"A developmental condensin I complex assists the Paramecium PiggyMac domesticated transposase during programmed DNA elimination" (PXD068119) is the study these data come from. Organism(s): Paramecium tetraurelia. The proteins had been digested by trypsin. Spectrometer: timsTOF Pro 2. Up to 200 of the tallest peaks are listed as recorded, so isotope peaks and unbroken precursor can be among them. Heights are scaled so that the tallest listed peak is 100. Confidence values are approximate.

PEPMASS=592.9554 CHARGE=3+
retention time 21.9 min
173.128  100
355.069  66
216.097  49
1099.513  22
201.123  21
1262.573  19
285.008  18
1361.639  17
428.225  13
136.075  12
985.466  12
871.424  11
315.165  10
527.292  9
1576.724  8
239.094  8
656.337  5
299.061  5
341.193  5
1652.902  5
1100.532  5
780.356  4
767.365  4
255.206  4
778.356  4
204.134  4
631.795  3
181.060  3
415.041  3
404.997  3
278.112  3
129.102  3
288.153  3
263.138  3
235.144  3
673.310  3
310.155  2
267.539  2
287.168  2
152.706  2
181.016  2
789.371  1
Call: SISQVYNNSQEVSH(cam)K
How sure: 75%
Marked peaks: 341.193 [y2] | 428.225 [y3] | 527.292 [y4] | 656.337 [y5] | 871.424 [y7] | 985.466 [y8] | 1099.513 [y9] | 1262.573 [y10] | 631.795 [y10++] | 1361.639 [y11] | 1576.724 [y13] | 201.123 [b2] | 288.153 [b3] | 129.102 [y1-H2O] | 767.365 [y6-NH3] | 780.356 [y13-NH3++] | 173.128 [a2] | 216.097 [internal SQ] | 235.144 [internal VY-CO] | 263.138 [internal VY] | 278.112 [internal YN] | 315.165 [internal SQV] | 136.075 [Y immonium]